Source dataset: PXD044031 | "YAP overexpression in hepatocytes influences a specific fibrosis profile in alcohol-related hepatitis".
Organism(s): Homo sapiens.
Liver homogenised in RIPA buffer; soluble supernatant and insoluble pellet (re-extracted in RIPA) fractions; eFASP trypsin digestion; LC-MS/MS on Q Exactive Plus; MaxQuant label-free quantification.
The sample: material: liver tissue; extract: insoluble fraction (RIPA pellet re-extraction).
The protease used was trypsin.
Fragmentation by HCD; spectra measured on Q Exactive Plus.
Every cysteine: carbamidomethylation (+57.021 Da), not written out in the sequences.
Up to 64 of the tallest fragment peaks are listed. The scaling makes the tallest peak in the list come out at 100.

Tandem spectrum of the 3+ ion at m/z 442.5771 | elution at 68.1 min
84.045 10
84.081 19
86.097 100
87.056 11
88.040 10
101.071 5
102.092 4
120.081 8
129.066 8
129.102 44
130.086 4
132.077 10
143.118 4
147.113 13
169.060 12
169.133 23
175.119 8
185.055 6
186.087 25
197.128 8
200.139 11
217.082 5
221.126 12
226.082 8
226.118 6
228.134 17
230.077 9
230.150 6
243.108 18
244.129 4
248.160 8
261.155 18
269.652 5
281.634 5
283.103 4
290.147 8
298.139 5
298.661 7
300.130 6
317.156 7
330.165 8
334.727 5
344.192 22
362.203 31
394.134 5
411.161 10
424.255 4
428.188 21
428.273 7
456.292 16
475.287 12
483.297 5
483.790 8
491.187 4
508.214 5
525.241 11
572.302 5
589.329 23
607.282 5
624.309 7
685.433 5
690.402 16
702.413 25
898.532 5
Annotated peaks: 147.113 y1 +K | 261.155 y2 +N | 362.203 y3 +T | 475.287 y4 +I | 589.329 y5 +N | 702.413 y6 +L | 898.532 y8 +PV | 186.087 b2 +GQ | 300.130 b3 +N | 428.188 b4 +Q | 525.241 b5 +P | 624.309 b6 +V | 129.102 y1-H2O | 130.086 y1-NH3 | 244.129 y2-NH3 | 344.192 y3-H2O | 572.302 y5-NH3 | 169.060 b2-NH3 | 283.103 b3-NH3 | 411.161 b4-NH3 | 508.214 b5-NH3 | 607.282 b6-NH3 | 169.133 PV-CO internal | 197.128 PV internal | 200.139 LN-CO internal | 226.118 QP internal | 228.134 LN internal | 243.108 QN internal | 424.255 PVLN internal | 84.045 immonium Q-NH3 | 84.081 immonium K-NH3 | 86.097 immonium L/I | 87.056 immonium N | 101.071 immonium Q
First choice: GQNQPVLNITNK
Match probability: 99%
Mods: none
Calculated mass: 1324.7099 Da
Mass error: -0.3 ppm
Explained intensity: 71%
Bond coverage: 10 of 11
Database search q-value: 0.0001
Protein match: Carbamoyl-phosphate synthase [ammonia], mitochondrial (CPS1, P31327)
Position in protein: 317-328
Protein's organism: Homo sapiens
Observed mass: 1324.709 Da
Order taken from the database: G1-Q2